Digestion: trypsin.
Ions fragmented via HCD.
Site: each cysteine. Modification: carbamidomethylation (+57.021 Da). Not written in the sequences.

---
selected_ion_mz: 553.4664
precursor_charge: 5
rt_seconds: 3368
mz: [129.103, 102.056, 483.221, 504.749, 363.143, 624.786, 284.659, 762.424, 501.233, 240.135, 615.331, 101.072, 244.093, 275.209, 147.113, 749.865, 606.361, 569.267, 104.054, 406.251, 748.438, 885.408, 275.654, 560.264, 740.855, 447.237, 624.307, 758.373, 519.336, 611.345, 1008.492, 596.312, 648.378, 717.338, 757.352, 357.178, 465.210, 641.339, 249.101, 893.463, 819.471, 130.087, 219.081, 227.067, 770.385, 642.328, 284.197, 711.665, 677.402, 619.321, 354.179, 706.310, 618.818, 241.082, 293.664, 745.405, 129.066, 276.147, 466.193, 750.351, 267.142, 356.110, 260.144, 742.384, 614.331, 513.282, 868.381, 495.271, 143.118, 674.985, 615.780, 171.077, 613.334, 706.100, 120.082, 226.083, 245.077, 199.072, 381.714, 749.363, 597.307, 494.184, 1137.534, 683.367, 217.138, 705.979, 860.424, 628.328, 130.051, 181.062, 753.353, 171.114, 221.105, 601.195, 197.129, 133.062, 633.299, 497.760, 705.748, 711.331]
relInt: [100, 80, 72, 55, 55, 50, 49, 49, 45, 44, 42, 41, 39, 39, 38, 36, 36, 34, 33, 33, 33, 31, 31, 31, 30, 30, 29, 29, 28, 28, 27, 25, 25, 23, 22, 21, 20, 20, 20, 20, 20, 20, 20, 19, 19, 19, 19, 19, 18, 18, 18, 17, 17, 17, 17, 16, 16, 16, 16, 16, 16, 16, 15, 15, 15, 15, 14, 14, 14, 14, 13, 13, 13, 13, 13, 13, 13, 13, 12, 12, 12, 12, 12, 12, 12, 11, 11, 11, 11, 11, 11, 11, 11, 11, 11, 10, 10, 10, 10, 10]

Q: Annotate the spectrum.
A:
147.113	y1 +K
275.209	y2 +K
406.251	y3 +M
519.336	y4 +L
648.378	y5 +E
762.424	y6 +N
381.714	y6^2
893.463	y7 +M
447.237	y7^2
1008.492	y8 +D
504.749	y8^2
1137.534	y9 +E
569.267	y9^2
633.299	y10^2 +Q
717.338	y17^3
501.233	b4
749.865	b12^2
705.979	b17^3
129.103	y1-H2O
130.087	y1-NH3
560.264	y9-H2O^2
624.786	y10-NH3^2
240.135	b2-H2O
354.179	b3-H2O
483.221	b4-H2O
596.312	b5-H2O
497.760	b8-H2O^2
618.818	b10-H2O^2
619.321	b10-NH3^2
740.855	b12-H2O^2
102.056	a1
226.083	NE-H2O internal
227.067	ED-H2O internal
244.093	NE internal
245.077	ED internal
260.144	MK internal
357.178	NEI internal
513.282	NRLE internal
101.072	imm Q
104.054	imm M
706.310	b17^3+i

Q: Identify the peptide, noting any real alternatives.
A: EKNEIQNRLEEDQEDMNELMKK
Certainty: 99%

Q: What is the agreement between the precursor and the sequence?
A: Expected m/z 553.4643; deviation +3.8 ppm.

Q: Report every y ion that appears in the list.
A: y1, y2, y3, y4, y5, y6, y7, y8, y9, y10 and y17.

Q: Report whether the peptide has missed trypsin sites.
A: 3, namely after K2, R8 and K21.

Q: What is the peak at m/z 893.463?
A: That peak, m/z 893.463, is y7: the last 7 residues (MNELMKK), charge 1+.